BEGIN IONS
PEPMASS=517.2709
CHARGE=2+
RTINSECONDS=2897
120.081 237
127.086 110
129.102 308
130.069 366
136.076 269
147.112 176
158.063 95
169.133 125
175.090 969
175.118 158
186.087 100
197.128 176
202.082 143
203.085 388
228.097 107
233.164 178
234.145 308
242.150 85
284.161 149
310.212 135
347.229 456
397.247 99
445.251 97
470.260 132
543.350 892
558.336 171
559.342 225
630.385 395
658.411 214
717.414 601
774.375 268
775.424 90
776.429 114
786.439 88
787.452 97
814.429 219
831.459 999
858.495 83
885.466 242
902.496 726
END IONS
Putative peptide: MANSSPVLSK, 0.99
Mods: none
Formula: C43H76N12O15S
Theoretical neutral mass: 1032.5274 Da
Precursor mass error: -0.1 ppm
Bond coverage: 8 of 9
Protein match: Pre-mRNA-splicing factor CWC25 homolog (CWC25, Q9NXE8)
Position in protein: 214-223
Organism: Homo sapiens
Observed mass: 1032.527 Da
Assignments: 147.112 (y1 +K) | 234.145 (y2 +S) | 347.229 (y3 +L) | 543.350 (y5 +PV) | 630.385 (y6 +S) | 717.414 (y7 +S) | 831.459 (y8 +N) | 902.496 (y9 +A) | 203.085 (b2 +MA) | 129.102 (y1-H2O) | 814.429 (y8-NH3) | 885.466 (y9-NH3) | 175.090 (a2) | 169.133 (int(PV-CO)) | 186.087 (int(AN)) | 197.128 (int(PV)) | 202.082 (int(NS)) | 284.161 (int(SPV)) | 310.212 (int(PVL)) | 397.247 (int(SPVL))

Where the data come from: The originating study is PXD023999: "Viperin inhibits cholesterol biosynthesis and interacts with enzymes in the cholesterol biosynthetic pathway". The specimen is from Homo sapiens. The sample: strain: HEK293T; material: cells; genotype: 3x-FLAG empty vector; treatment: anti-FLAG pull-down; extract: anti-FLAG immunoprecipitation. The enzyme used for digestion was trypsin. The instrument in this experiment was Orbitrap Fusion; ions were fragmented by HCD.